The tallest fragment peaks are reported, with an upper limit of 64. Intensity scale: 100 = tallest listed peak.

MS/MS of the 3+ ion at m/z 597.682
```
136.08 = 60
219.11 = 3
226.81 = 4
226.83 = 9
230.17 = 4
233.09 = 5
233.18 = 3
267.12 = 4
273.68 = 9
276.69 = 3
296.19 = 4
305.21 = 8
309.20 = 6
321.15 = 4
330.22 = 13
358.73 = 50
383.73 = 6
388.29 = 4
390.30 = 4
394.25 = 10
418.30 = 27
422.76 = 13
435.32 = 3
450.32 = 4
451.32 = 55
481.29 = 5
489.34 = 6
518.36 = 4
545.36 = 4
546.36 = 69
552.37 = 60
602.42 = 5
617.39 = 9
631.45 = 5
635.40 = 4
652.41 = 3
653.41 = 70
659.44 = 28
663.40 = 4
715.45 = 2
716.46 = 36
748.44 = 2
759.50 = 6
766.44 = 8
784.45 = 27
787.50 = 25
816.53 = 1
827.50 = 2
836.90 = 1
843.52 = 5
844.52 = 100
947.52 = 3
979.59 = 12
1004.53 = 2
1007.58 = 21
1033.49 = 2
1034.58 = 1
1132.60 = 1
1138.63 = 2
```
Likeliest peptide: [+304.2071]-LQIGAGYMTTK[+304.2071]
Certainty: almost certain
Not ruled out: none close
Modified residues: a TMTpro tag on the N-terminus and a TMTpro tag on K11
Elemental formula: C68[13C]14H137N15[15N]4O22S
Cleavages seen: 10 of 10
From protein: Outer membrane protein beta-barrel domain-containing protein (Bd0100, Q6MRI0)
Observed mass: 1790.024 Da
Residues whose order the peaks leave open: none
Peak annotations: {"844.52": "b6", "653.41": "y3", "546.36": "b2", "136.08": "imm(Y)", "552.37": "y2", "451.32": "y1", "716.46": "b4", "659.44": "b3", "418.30": "b1", "784.45": "y4", "787.50": "b5", "1007.58": "b7", "979.59": "a7", "305.21": "cleaved tag", "766.44": "y4-H2O", "383.73": "y4-H2O++", "759.50": "a5", "631.45": "a3", "233.09": "int(MT)", "390.30": "a1", "635.40": "y3-H2O", "518.36": "a2", "276.69": "y2++", "947.52": "y5", "1138.63": "b8", "827.50": "b6-NH3", "1004.53": "y6", "816.53": "a6", "1132.60": "y8"}

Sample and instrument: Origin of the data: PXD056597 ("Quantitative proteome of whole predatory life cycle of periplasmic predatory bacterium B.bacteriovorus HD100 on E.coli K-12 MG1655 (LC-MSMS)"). Sample origin: Bdellovibrio bacteriovorus HD100. Experimental condition: strain: HD100 and K-12 MG1655; material: cell pellet; genotype: wild type; medium: Ca/HEPES buffer. Proteolytic enzyme: trypsin. The peptides were measured on Orbitrap Fusion Lumos.